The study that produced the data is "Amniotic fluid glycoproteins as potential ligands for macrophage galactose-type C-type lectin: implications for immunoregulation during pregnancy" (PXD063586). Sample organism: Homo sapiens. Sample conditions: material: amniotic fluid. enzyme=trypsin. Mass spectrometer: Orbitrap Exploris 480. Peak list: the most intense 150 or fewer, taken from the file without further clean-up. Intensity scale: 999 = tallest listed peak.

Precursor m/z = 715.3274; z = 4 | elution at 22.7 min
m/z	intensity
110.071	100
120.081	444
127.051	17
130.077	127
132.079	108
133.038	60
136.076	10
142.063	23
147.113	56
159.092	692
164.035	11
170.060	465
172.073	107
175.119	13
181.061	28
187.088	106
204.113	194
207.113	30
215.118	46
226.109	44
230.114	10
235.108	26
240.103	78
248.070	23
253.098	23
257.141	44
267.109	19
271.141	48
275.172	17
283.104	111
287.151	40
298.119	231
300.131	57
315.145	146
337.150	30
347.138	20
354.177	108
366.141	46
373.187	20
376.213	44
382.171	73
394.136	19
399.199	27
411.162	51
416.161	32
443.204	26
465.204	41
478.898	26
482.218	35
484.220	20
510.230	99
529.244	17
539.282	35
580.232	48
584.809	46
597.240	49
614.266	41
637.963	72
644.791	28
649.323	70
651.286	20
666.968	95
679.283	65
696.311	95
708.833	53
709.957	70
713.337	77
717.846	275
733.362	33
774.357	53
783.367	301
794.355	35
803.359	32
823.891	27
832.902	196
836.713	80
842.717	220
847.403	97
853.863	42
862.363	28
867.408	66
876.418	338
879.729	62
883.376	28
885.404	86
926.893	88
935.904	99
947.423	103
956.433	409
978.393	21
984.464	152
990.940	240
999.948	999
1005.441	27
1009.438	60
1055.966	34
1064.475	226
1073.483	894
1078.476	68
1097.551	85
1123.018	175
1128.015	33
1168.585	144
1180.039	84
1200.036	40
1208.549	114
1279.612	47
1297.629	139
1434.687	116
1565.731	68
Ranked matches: {"WQQGNVFSC[+57.0215]SVMHEALHNH[+57.0215]YTQK": "90%"}
Mods: carbamidomethylation on C9 and carbamidomethylation on H19
Formula: C124H180N38O37S2
Calculated monoisotopic mass: 2857.2813 Da
Mass error: -0.3 ppm
Explained intensity: 69%
Cleavages seen: 20 of 22
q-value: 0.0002
Stretches of unproven order: W1-Q2, Y20-T21
Fragment ions: 110.071 [Imm-H] | 120.081 [Imm-F] | 136.076 [Imm-Y] | 147.113 [y1] | 159.092 [Imm-W] | 172.073 [GN internal] | 207.113 [FS-CO internal] | 230.114 [TQ internal] | 235.108 [FS internal] | 248.070 [SC[+57.0215] internal] | 267.109 [HE internal] | 271.141 [GNV internal] | 275.172 [y2] | 287.151 [a2] | 298.119 [b2-NH3] | 300.131 [QGN internal] | 315.145 [b2] | 347.138 [C[+57.0215]SV internal] | 399.199 [QGNV internal] | 443.204 [b3] | 478.898 [y11³⁺] | 482.218 [b4-H2O] | 484.220 [y7-NH3²⁺] | 539.282 [y4] | 597.240 [b5-NH3] | 614.266 [b5] | 637.963 [y15³⁺] | 649.323 [y10²⁺] | 666.968 [y16³⁺] | 696.311 [b6-NH3] | 713.337 [b6] | 717.846 [y11²⁺] | 733.362 [y5] | 774.357 [y12-H2O²⁺] | 783.367 [y12²⁺] | 823.891 [y13-H2O²⁺] | 832.902 [y13²⁺] | 847.403 [y6] | 867.408 [y14-H2O²⁺] | 876.418 [y14²⁺] | 956.433 [y15²⁺] | 984.464 [y7] | 990.940 [y16-H2O²⁺] | 999.948 [y16²⁺] | 1064.475 [y17-H2O²⁺] | 1073.483 [y17²⁺] | 1097.551 [y8] | 1123.018 [y18²⁺] | 1168.585 [y9] | 1180.039 [y19²⁺] | 1200.036 [y20-NH3²⁺] | 1208.549 [y20²⁺] | 1279.612 [y10-H2O] | 1297.629 [y10] | 1434.687 [y11] | 1565.731 [y12]